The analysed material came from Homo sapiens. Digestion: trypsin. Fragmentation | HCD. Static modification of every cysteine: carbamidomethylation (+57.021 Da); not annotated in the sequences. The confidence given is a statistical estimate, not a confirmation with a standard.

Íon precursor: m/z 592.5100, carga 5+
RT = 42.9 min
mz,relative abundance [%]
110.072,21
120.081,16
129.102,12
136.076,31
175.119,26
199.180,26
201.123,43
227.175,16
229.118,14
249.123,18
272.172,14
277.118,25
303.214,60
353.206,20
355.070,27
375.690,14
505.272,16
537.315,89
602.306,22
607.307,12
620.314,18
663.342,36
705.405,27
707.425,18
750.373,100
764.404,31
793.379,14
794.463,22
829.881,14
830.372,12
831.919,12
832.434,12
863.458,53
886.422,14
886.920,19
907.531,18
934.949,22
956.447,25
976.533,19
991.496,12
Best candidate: LPGHAGSINEVAFHPDEPIIISASSDKR via the M+1 peak
Probability correct: 90%
Competing matches: none close
Modifications: none | Elemental formula: C130H205N37O42 | Monoisotopic mass: 2956.5043 Da | Observed mass: 2957.514 Da (M+1 peak) | Residues whose order the peaks leave open: L1-S7, I8-E17, A23-S24, S25-D26
Peak assignments: y1 = 175.119; y2 = 303.214; y4 = 505.272; y6 = 663.342; y7 = 750.373; y7++ = 375.690; y8 = 863.458; y9 = 976.533; b7 = 620.314; b17++ = 886.422; b18++ = 934.949; b19++ = 991.496; b7-H2O = 602.306; internal II-CO = 199.180; internal SI = 201.123; internal II = 227.175; internal EV = 229.118; imm(H) = 110.072; imm(F) = 120.081; b17++ iso1 = 886.920